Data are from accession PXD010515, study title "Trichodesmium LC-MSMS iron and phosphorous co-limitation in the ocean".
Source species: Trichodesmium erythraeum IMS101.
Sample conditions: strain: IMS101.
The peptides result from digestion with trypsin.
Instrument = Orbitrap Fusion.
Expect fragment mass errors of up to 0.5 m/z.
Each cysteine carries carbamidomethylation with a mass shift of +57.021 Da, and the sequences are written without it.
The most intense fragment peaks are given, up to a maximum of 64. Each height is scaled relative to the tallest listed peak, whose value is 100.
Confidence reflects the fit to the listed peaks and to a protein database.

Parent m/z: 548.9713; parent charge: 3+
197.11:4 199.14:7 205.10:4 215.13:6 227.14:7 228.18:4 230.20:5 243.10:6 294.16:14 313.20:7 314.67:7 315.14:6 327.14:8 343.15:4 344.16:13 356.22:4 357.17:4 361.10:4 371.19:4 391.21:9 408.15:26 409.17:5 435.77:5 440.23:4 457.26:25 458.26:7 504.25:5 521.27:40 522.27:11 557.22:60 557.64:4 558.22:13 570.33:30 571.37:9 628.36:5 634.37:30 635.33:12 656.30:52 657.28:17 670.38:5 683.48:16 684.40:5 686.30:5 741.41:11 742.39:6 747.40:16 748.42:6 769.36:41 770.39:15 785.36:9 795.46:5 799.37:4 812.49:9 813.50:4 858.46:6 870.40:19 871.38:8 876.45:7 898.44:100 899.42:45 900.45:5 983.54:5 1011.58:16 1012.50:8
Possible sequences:
#1 GVREDVLEILLNM[Oxidation]K (prob. 0.99)
Elemental formula: C71H125N19O23S; Theoretical neutral mass: 1643.8916 Da; Explained intensity: 65%; Bonds covered: 9 of 13; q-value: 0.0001; Taxon: Trichodesmium erythraeum; Neutral mass: 1643.892 Da; Order not shown by the fragments: G1-R3, E4-D5, M13-K14
Annotated peaks:
197.11 4 unassigned
199.14 7 unassigned
205.10 4 unassigned
215.13 6 unassigned
227.14 7 unassigned
228.18 4 unassigned
230.20 5 unassigned
243.10 6 unassigned
294.16 14 y2
313.20 7 b3
314.67 7 unassigned
315.14 6 unassigned
327.14 8 unassigned
343.15 4 unassigned
344.16 13 unassigned
356.22 4 unassigned
357.17 4 unassigned
361.10 4 unassigned
371.19 4 unassigned
391.21 9 y3-NH3
408.15 26 y3
409.17 5 y3 M+1
435.77 5 unassigned
440.23 4 unassigned
457.26 25 unassigned
458.26 7 unassigned
504.25 5 y4-NH3
521.27 40 y4
522.27 11 y4 M+1
557.22 60 b5
557.64 4 unassigned
558.22 13 unassigned
570.33 30 unassigned
571.37 9 unassigned
628.36 5 a6
634.37 30 y5
635.33 12 y5 M+1
656.30 52 b6
657.28 17 b6 M+1
670.38 5 unassigned
683.48 16 unassigned
684.40 5 unassigned
686.30 5 unassigned
741.41 11 unassigned
742.39 6 unassigned
747.40 16 y6
748.42 6 y6 M+1
769.36 41 b7
770.39 15 b7 M+1
785.36 9 y13-H2O(2+)
795.46 5 unassigned
799.37 4 unassigned
812.49 9 unassigned
813.50 4 unassigned
858.46 6 y7-H2O
870.40 19 unassigned
871.38 8 unassigned
876.45 7 y7
898.44 100 b8
899.42 45 b8 M+1
900.45 5 unassigned
983.54 5 unassigned
1011.58 16 b9
1012.50 8 b9 M+1